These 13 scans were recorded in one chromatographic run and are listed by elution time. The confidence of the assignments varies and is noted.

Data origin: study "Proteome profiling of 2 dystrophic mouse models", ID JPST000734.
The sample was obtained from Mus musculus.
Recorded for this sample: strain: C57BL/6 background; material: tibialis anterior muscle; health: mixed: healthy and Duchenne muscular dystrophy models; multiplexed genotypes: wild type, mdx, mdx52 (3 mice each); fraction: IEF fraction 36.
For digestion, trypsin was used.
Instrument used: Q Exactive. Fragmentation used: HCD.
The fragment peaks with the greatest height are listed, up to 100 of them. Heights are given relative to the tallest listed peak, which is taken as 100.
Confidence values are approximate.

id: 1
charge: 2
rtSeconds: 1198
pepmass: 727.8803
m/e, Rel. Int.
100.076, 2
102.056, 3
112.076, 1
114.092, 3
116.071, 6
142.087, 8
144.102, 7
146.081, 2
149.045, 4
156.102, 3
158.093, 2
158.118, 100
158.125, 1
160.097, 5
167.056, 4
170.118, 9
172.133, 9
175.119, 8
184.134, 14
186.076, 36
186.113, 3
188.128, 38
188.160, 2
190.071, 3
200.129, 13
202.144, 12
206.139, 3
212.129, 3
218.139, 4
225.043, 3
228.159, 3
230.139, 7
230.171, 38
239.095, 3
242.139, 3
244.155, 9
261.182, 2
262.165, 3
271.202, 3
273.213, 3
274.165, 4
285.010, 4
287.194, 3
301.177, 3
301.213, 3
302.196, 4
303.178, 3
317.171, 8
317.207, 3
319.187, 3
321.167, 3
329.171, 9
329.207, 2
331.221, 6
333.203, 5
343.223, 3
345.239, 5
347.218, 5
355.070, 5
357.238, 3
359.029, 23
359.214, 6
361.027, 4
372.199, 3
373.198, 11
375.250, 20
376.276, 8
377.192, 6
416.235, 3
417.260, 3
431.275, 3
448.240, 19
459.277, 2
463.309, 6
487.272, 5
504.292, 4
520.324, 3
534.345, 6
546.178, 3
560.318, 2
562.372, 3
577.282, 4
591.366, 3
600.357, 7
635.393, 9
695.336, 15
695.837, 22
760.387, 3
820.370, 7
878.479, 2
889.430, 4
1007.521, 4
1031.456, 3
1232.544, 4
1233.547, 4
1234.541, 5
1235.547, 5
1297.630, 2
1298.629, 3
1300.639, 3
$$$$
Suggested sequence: (tmt)-W(diox)EQDTASK(tmt) - uncertain
Fragment assignments: 102.056 (E immonium); 230.171 (cleaved tag); 376.276 (y1); 448.240 (b1); 463.309 (y2); 534.345 (y3); 577.282 (b2); 635.393 (y4); 820.370 (b4); 878.479 (y6); 1007.521 (y7)

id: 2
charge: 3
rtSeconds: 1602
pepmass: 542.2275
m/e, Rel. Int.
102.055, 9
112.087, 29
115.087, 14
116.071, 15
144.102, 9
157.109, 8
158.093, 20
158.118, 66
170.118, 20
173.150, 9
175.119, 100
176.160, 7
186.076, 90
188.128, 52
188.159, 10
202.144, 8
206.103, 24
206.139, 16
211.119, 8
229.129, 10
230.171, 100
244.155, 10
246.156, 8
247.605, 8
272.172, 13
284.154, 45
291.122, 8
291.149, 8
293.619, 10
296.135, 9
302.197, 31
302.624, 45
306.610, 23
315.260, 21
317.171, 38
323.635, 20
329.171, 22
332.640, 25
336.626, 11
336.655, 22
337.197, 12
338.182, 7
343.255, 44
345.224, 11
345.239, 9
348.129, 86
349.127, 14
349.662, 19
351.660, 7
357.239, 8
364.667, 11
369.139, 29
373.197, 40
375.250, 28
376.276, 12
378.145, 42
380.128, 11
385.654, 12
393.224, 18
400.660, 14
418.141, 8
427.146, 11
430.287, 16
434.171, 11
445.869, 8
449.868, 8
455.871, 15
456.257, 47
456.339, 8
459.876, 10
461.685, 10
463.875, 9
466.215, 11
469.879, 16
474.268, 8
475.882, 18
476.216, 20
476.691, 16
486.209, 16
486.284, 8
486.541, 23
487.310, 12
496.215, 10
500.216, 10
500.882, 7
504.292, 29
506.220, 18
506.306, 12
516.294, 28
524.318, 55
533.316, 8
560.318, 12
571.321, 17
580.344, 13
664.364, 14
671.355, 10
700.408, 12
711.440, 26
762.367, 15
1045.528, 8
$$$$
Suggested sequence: (tmt)-LSTC(cam)DM(ox)C(cam)EVAR + a calcium ion in place of two protons (+37.947 Da) (site open) - uncertain
Fragment assignments: 112.087 (R-NH3 immonium); 157.109 (y1-H2O); 158.093 (y1-NH3); 175.119 (y1); 229.129 (y2-NH3); 230.171 (cleaved tag); 246.156 (y2); 247.605 (y4-H2O^2); 315.260 (a1); 336.626 (y5^2); 343.255 (b1); 345.224 (y3); 430.287 (b2)

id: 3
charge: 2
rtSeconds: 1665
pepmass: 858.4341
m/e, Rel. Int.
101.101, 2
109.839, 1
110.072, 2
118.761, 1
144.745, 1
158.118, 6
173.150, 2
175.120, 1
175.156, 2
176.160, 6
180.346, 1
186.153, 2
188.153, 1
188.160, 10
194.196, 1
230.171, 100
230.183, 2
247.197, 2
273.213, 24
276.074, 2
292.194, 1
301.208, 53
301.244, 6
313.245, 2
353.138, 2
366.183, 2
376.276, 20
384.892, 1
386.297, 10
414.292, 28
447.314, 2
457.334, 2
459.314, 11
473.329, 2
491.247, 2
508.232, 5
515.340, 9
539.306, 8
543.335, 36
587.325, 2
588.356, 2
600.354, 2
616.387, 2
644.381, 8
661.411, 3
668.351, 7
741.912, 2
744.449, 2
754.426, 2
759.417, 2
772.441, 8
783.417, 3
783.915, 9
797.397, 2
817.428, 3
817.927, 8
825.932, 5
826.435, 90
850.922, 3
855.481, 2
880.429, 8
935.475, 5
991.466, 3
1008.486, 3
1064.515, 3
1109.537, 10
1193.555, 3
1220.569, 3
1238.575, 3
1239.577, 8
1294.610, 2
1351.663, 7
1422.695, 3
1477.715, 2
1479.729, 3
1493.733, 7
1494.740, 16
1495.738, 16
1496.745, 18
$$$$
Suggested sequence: (tmt)-ALETQM(diox)EEM(ox)K(tmt) - probable
Modifications: a TMT 6/10/11-plex tag on the N-terminus, dioxidation on M6, oxidation on M9 and a TMT 6/10/11-plex tag on K10
Share of listed intensity explained: 68%
Fragment assignments: 230.171 (cleaved tag); 273.213 (a1); 301.208 (b1); 376.276 (y1); 386.297 (a2); 414.292 (b2); 459.314 (y2-CH4SO); 515.340 (a3); 543.335 (b3); 588.356 (y3-CH4SO); 616.387 (a4); 644.381 (b4); 744.449 (a5); 754.426 (b5-H2O); 772.441 (b5); 826.435 (precursor-CH4SO^2); 880.429 (y5-CH4SO); 935.475 (b6); 1008.486 (y6-CH4SO); 1064.515 (b7); 1109.537 (y7-CH4SO); 1193.555 (b8); 1238.575 (y8-CH4SO); 1351.663 (y9-CH4SO)

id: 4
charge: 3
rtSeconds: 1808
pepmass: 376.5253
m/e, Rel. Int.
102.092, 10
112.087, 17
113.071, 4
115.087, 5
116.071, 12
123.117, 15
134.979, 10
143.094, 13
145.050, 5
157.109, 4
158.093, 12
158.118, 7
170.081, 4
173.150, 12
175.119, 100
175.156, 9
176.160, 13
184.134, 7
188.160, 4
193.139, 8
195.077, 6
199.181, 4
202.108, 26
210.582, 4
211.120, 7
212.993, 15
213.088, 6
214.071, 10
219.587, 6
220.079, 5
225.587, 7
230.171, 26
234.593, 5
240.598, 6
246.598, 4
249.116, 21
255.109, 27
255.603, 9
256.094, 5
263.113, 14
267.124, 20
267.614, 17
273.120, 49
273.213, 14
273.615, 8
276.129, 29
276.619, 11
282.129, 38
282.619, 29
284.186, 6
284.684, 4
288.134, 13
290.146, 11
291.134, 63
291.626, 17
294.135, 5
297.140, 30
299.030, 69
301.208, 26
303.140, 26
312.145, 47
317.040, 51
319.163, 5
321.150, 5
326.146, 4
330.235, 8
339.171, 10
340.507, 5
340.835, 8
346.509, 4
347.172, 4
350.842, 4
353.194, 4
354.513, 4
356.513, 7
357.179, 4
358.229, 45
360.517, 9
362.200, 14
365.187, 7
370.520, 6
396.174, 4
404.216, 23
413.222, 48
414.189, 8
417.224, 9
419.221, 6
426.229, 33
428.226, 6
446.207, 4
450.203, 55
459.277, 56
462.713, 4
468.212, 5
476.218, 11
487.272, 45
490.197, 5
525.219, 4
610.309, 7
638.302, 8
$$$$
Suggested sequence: (tmt)-AGEILSDR plus a calcium ion in place of two protons (+37.947 Da), site not determined - probable
Fragment assignments: 112.087 (R-NH3 immonium); 157.109 (y1-H2O); 158.093 (y1-NH3); 175.119 (y1); 230.171 (cleaved tag); 273.120 (y2-NH3); 273.213 (a1); 290.146 (y2); 301.208 (b1); 330.235 (a2); 358.229 (b2); 370.520 (precursor-H2O^3); 525.219 (b3); 610.309 (a4); 638.302 (b4)

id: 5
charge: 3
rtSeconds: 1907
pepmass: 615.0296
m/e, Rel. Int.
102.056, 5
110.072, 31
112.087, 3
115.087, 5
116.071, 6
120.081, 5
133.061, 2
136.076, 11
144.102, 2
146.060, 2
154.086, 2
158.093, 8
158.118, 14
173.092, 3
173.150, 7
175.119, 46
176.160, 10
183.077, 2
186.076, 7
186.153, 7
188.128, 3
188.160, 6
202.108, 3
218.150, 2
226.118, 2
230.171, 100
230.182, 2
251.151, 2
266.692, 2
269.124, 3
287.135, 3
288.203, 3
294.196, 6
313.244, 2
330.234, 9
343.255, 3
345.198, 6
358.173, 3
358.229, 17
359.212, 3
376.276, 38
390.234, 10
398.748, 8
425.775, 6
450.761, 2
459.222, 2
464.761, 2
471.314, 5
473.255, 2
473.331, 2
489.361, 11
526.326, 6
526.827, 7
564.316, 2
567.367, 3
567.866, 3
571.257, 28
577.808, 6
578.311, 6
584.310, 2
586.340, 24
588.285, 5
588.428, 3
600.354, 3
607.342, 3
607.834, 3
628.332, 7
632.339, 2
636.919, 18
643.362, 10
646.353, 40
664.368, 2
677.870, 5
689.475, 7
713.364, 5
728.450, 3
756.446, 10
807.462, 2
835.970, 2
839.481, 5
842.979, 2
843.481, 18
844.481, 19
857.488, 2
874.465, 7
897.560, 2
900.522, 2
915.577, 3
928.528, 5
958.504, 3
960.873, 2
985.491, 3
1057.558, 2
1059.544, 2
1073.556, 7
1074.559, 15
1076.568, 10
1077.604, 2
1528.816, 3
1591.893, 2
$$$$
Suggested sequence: (tmt)-ED(-h2o)DK(tmt)PETVIK(tmt) - uncertain; or (tmt)-EDD(-h2o)K(tmt)PETVIK(tmt) - uncertain
Fragment assignments under the best match: 102.056 (E immonium); 230.171 (cleaved tag); 359.212 (b1); 376.276 (y1); 464.761 (b4^2); 489.361 (y2); 571.257 (b3); 577.808 (b6^2); 578.311 (b6^2 iso1); 588.428 (y3); 628.332 (b7^2); 636.919 (y7^2); 677.870 (b8^2); 689.475 (y4); 897.560 (y6-H2O); 915.577 (y6)

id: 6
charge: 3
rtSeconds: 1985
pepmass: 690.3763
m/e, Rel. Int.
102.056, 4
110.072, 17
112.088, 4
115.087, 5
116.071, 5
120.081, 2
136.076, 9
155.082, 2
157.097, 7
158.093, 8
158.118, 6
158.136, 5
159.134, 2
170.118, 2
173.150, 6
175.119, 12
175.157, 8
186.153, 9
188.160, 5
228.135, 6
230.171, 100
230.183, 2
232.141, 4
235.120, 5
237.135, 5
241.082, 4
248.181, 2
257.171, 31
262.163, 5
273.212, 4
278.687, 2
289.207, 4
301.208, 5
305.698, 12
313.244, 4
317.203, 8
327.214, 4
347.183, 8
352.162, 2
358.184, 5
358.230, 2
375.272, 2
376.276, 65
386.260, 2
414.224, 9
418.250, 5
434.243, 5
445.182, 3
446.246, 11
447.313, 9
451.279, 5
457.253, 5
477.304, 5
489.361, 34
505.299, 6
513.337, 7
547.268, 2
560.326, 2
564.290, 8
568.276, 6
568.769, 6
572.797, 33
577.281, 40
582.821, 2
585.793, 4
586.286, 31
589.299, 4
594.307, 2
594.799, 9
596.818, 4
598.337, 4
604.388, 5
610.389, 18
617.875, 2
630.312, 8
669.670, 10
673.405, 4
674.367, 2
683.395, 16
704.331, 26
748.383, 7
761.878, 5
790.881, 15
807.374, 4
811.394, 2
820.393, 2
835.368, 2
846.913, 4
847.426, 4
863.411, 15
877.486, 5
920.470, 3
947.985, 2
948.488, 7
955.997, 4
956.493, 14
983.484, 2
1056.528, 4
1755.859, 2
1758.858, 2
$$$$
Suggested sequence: (tmt)-SEE(me)DMK(tmt)GSEDLK(tmt) - probable
Modifications: a TMT 6/10/11-plex tag on the N-terminus, methylation on E3, a TMT 6/10/11-plex tag on K6 and a TMT 6/10/11-plex tag on K12
Share of listed intensity explained: 37%
Fragment assignments: 102.056 (E immonium); 230.171 (cleaved tag); 289.207 (a1); 317.203 (b1); 376.276 (y1); 418.250 (a2); 446.246 (b2); 489.361 (y2); 589.299 (b3); 596.818 (b6^2); 604.388 (y3); 617.875 (y7^2); 683.395 (y8^2); 704.331 (b4); 790.881 (b10^2); 807.374 (a5); 835.368 (b5); 847.426 (b11^2); 877.486 (y6)

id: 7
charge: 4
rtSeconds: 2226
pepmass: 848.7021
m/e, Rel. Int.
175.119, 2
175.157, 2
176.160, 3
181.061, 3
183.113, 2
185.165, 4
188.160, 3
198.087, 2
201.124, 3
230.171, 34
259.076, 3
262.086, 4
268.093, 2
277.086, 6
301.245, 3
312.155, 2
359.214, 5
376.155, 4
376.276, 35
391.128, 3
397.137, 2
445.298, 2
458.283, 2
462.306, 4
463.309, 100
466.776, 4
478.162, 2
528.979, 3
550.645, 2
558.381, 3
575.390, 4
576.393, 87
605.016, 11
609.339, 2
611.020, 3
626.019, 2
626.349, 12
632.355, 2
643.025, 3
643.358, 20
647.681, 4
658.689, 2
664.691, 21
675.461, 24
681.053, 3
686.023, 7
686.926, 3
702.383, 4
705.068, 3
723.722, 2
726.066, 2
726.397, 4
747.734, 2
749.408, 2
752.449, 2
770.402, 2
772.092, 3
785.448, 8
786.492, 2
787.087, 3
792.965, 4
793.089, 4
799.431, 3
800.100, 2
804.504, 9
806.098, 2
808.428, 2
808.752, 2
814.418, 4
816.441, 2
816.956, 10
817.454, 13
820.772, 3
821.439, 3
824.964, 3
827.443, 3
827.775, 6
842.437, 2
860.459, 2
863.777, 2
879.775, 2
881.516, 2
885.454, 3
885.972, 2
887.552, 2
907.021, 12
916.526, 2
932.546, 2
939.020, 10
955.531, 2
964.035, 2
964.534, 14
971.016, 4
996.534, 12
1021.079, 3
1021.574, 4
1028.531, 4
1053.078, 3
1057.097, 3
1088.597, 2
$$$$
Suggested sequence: (tmt)-EK(tmt)SEM(diox)K(tmt)MEIDDLASNM(ox)EVISK(tmt) - uncertain; or (tmt)-EK(tmt)SEMK(tmt)M(diox)EIDDLASNM(ox)EVISK(tmt) - uncertain
Fragment assignments under the best match: 183.113 (int. IS-H2O); 201.124 (int. IS); 230.171 (cleaved tag); 259.076 (int. M(ox)E-H2O); 262.086 (int. NM(ox)); 277.086 (int. M(ox)E); 359.214 (b1); 376.155 (int. M(ox)EV); 376.276 (y1); 391.128 (int. NM(ox)E); 445.298 (y2-H2O); 463.309 (y2); 466.776 (b4^2); 478.162 (int. SNM(ox)E); 558.381 (y3-H2O); 576.393 (y3); 609.339 (b9^3); 647.681 (b10^3); 675.461 (y4); 686.023 (b11^3); 723.722 (b12^3); 804.504 (y5); 814.418 (b15^3); 863.777 (y18^3); 932.546 (b4); 971.016 (b10^2); 1028.531 (b11^2)

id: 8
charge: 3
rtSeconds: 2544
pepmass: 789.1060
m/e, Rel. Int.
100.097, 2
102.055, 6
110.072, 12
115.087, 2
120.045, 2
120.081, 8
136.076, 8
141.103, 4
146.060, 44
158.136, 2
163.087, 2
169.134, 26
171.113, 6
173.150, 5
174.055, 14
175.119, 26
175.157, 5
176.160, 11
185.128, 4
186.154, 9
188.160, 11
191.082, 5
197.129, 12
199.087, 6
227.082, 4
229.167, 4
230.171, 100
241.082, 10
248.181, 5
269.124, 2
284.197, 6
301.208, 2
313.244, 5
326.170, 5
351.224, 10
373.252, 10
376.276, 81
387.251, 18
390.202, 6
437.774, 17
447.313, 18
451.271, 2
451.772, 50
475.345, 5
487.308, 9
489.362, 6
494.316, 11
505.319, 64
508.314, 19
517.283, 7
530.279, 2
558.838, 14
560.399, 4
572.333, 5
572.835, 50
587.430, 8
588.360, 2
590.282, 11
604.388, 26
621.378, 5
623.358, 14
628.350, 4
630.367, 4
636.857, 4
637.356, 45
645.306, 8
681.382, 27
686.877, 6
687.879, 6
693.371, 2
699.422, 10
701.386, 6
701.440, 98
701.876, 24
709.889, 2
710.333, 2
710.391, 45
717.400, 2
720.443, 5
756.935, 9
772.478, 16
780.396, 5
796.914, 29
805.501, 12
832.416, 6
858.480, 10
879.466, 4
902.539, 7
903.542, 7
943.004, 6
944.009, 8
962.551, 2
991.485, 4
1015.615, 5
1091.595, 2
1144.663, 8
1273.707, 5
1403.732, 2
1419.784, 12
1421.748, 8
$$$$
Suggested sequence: unidentified

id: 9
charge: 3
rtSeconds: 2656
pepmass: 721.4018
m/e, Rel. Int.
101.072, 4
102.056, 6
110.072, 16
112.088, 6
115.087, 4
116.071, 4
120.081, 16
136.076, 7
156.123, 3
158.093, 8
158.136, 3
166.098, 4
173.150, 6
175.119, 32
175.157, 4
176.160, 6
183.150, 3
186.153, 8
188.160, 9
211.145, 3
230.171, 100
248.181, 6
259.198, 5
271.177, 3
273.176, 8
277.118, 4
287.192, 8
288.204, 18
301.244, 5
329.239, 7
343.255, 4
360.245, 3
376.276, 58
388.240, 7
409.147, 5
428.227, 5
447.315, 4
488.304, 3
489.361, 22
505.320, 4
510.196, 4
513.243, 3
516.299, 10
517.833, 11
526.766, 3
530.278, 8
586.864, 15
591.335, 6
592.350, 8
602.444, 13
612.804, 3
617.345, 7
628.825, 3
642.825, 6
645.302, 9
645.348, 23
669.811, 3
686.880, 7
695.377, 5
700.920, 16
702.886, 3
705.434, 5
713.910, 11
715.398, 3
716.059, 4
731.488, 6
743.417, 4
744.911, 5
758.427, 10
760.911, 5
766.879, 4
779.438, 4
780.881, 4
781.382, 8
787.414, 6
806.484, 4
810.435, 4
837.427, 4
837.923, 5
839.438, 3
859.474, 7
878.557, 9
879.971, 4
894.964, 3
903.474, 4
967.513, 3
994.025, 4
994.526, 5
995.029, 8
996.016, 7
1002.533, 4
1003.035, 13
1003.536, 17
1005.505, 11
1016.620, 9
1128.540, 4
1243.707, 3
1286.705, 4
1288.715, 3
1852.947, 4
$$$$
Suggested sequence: (tmt)-GTQEITGD(-h2o)DRFELIK(tmt) - uncertain; or (tmt)-GTQEITGDD(-h2o)RFELIK(tmt) - uncertain
Fragment assignments under the best match: 101.072 (Q immonium); 102.056 (E immonium); 112.088 (R-NH3 immonium); 120.081 (F immonium); 230.171 (cleaved tag); 259.198 (a1); 287.192 (b1); 360.245 (a2); 376.276 (y1); 388.240 (b2); 488.304 (a3); 489.361 (y2); 516.299 (b3); 517.833 (y6^2); 602.444 (y3); 617.345 (a4); 642.825 (b10^2); 645.348 (b4); 702.886 (y10^2); 715.398 (precursor-H2O^3); 731.488 (y4); 758.427 (b5); 780.881 (b12^2); 837.427 (b13^2); 837.923 (b13^2 iso1); 859.474 (b6); 878.557 (y5); 1128.540 (b9); 1286.705 (y9-NH3)

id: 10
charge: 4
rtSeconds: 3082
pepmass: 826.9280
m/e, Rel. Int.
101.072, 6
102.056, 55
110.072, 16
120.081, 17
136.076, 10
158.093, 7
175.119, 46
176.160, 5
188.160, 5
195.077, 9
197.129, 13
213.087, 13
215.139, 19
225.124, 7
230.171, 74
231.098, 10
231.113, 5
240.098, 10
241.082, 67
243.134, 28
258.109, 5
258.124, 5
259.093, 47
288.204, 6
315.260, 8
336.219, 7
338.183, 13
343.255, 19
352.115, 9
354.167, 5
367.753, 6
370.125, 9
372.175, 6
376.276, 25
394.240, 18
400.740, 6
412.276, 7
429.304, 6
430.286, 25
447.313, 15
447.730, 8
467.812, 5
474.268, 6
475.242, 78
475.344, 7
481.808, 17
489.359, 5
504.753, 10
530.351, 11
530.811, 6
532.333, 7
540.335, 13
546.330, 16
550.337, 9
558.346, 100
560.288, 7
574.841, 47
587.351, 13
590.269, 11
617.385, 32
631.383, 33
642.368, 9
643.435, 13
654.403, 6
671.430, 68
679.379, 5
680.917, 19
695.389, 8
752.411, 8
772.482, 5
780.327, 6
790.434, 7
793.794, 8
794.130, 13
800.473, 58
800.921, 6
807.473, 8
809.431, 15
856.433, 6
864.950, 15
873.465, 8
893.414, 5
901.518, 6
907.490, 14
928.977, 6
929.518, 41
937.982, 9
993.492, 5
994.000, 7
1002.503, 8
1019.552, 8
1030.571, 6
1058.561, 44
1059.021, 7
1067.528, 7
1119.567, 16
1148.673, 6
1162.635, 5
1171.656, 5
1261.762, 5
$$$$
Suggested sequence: (tmt)-LSQLEEELEEEQNNSELLK(tmt)DHYR selected as M+1 - secure
Modifications: a TMT 6/10/11-plex tag on the N-terminus and a TMT 6/10/11-plex tag on K19
Share of listed intensity explained: 66%
Fragment assignments: 101.072 (Q immonium); 102.056 (E immonium); 110.072 (H immonium); 136.076 (Y immonium); 158.093 (y1-NH3); 175.119 (y1); 215.139 (int. LE-CO); 225.124 (int. LE-H2O); 230.171 (cleaved tag); 231.098 (int. EE-CO); 240.098 (int. EQ-H2O); 241.082 (int. EE-H2O); 243.134 (int. LE); 258.109 (int. EQ); 259.093 (int. EE); 315.260 (a1); 338.183 (y2); 343.255 (b1); 354.167 (int. LEE-H2O); 372.175 (int. LEE); 412.276 (b2-H2O); 430.286 (b2); 474.268 (y5^2); 475.242 (y3); 530.351 (a3); 530.811 (y6^2); 540.335 (b3-H2O); 558.346 (b3); 587.351 (y7^2); 590.269 (y4); 643.435 (a4); 654.403 (b4-NH3); 671.430 (b4); 695.389 (y9^2); 752.411 (y10^2); 772.482 (a5); 800.473 (b5); 800.921 (y11-NH3^2); 809.431 (y11^2); 864.950 (y12-NH3^2); 873.465 (y12^2); 901.518 (a6); 928.977 (y13-H2O^2); 929.518 (b6); 937.982 (y13^2); 993.492 (y14-H2O^2); 994.000 (y14-NH3^2); 1002.503 (y14^2); 1030.571 (a7); 1058.561 (b7)

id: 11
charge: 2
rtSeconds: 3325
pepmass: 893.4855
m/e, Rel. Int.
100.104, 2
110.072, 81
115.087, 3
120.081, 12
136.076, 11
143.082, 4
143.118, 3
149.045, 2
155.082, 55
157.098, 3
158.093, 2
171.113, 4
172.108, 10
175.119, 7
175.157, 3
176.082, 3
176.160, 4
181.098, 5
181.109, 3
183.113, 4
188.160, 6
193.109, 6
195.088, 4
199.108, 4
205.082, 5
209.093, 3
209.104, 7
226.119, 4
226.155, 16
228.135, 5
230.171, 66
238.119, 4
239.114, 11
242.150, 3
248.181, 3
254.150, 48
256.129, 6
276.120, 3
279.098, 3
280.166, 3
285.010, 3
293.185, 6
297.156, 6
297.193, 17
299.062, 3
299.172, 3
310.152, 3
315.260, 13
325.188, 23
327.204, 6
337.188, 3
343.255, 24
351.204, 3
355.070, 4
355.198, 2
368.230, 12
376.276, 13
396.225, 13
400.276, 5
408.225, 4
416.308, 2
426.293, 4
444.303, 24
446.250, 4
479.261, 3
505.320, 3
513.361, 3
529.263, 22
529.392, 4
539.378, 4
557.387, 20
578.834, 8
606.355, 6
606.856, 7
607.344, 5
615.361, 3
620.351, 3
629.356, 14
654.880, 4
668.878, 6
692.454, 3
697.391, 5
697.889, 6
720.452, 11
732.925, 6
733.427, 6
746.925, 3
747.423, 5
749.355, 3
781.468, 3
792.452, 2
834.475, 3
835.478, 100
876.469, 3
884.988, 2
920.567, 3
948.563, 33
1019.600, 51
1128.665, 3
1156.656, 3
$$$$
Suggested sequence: (tmt)-LTLYDIAHTPGVAAD - secure
Modifications: a TMT 6/10/11-plex tag on the N-terminus
Share of listed intensity explained: 76%
Peptide ends: one end was not made by the enzyme
Fragment assignments: 110.072 (H immonium); 115.087 (int. AA-CO); 136.076 (Y immonium); 143.082 (int. AA); 143.118 (int. VA-CO); 155.082 (int. PG); 157.098 (int. GV); 171.113 (int. VA); 181.098 (int. TP-H2O); 181.109 (int. AH-CO); 199.108 (int. TP); 205.082 (y2); 209.104 (int. AH); 228.135 (int. GVA); 230.171 (cleaved tag); 238.119 (int. TPG-H2O); 239.114 (int. HT); 242.150 (int. VAA); 254.150 (int. PGV); 256.129 (int. TPG); 276.120 (y3); 279.098 (int. YD); 299.172 (int. GVAA); 310.152 (int. AHT); 315.260 (a1); 325.188 (int. PGVA); 343.255 (b1); 355.198 (int. TPGV); 396.225 (int. PGVAA); 416.308 (a2); 426.293 (b2-H2O); 444.303 (b2); 529.263 (y6); 529.392 (a3); 539.378 (b3-H2O); 557.387 (b3); 578.834 (b8^2); 620.351 (b9-H2O^2); 629.356 (b9^2); 668.878 (b10-H2O^2); 692.454 (a4); 697.391 (b11-H2O^2); 697.889 (b11-H2O^2 iso1); 720.452 (b4); 746.925 (b12-H2O^2); 747.423 (b12-H2O^2 iso1); 749.355 (y8-H2O); 835.478 (b5); 920.567 (a6); 948.563 (b6); 1019.600 (b7); 1128.665 (a8); 1156.656 (b8)

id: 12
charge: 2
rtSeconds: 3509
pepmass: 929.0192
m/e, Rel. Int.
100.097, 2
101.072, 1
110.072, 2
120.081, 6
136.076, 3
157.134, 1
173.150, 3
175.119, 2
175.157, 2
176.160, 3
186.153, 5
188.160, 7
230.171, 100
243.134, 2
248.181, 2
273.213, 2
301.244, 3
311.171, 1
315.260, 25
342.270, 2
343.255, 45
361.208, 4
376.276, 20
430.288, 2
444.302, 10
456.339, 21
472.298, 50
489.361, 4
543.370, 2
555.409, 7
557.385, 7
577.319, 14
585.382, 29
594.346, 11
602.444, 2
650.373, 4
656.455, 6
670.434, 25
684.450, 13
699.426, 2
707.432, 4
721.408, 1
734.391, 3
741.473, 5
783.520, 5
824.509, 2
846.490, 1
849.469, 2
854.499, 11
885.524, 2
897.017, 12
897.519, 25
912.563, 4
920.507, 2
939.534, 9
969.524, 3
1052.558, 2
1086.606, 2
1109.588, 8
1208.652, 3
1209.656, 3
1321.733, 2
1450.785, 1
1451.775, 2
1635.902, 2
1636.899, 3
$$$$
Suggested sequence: (tmt)-LELVGM(ox)DFIW(diox)K(tmt) - probable
Modifications: a TMT 6/10/11-plex tag on the N-terminus, oxidation on M6, dioxidation on W10 and a TMT 6/10/11-plex tag on K11
Share of listed intensity explained: 75%
Fragment assignments: 120.081 (F immonium); 230.171 (cleaved tag); 243.134 (int. EL); 315.260 (a1); 343.255 (b1); 376.276 (y1); 444.302 (a2); 472.298 (b2); 557.385 (a3); 577.319 (y2-NH3); 585.382 (b3); 594.346 (y2); 656.455 (a4); 684.450 (b4); 707.432 (y3); 741.473 (b5); 824.509 (b6-CH4SO); 854.499 (y4); 897.017 (precursor-CH4SO^2); 897.519 (precursor-CH4SO^2 iso1); 920.507 (precursor-NH3^2); 939.534 (b7-CH4SO); 969.524 (y5); 1052.558 (y6-CH4SO); 1086.606 (b8-CH4SO); 1109.588 (y7-CH4SO); 1208.652 (y8-CH4SO); 1209.656 (y8-CH4SO iso1); 1321.733 (y9-CH4SO); 1450.785 (y10-CH4SO)

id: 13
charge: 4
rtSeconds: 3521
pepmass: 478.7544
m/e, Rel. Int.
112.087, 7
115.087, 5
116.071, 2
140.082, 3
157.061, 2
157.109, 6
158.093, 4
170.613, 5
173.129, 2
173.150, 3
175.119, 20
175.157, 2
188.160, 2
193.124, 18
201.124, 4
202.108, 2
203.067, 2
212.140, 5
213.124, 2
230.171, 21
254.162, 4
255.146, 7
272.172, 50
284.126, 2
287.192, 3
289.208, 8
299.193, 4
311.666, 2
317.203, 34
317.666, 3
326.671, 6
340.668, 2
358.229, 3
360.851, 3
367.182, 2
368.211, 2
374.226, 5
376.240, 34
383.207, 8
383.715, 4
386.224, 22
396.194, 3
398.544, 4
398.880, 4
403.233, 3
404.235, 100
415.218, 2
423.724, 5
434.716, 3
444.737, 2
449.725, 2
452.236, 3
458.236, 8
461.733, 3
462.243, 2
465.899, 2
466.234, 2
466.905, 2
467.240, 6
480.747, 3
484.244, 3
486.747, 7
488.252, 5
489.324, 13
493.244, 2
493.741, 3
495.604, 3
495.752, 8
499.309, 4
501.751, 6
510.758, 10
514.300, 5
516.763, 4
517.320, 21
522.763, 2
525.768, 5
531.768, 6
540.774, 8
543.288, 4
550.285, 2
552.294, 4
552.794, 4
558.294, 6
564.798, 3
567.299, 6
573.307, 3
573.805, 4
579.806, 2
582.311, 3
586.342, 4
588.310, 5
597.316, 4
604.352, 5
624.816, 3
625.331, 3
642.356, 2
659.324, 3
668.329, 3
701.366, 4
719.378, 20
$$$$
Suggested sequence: no confident match